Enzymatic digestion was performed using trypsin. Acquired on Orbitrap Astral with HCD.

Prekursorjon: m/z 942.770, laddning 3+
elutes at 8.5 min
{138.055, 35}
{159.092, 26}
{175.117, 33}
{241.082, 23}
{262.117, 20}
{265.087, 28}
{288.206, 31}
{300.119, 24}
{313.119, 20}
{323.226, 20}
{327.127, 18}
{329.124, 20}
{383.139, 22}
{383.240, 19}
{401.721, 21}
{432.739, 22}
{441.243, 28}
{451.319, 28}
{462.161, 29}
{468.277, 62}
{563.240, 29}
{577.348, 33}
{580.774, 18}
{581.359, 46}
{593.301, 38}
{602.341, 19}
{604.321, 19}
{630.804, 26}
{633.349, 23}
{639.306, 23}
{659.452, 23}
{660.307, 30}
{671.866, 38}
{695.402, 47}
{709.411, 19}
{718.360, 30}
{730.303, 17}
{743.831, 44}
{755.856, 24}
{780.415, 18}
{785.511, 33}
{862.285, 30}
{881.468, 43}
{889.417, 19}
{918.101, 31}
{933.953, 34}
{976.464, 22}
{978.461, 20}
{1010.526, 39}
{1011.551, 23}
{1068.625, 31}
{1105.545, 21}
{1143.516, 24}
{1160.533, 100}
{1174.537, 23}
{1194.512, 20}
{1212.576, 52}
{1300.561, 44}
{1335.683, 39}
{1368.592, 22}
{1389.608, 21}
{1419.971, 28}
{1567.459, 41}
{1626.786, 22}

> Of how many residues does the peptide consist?
21 residues.

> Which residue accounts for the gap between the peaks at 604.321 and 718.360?
The spacing comes out at 114.039. That corresponds to asparagine (N), residue mass 114.043.

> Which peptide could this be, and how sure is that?
(tmtpro)-YLNWESDQPDNPSEENC(cam)GVIR (99%)

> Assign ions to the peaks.
175.117 [y1 +R], 288.206 [y2 +I], 604.321 [y5 +C(cam)GV], 718.360 [y6 +N], 976.464 [y8 +EE], 1160.533 [y10 +PS], 580.774 [y10++], 1389.608 [y12 +DN], 743.831 [y13++ +P], 468.277 [b1 +(tmtpro)-Y], 581.359 [b2 +L], 695.402 [b3 +N], 881.468 [b4 +W], 1010.526 [b5 +E], 1212.576 [b7 +SD], 1143.516 [y10-NH3], 327.127 [int(PDN)], 159.092 [W immonium]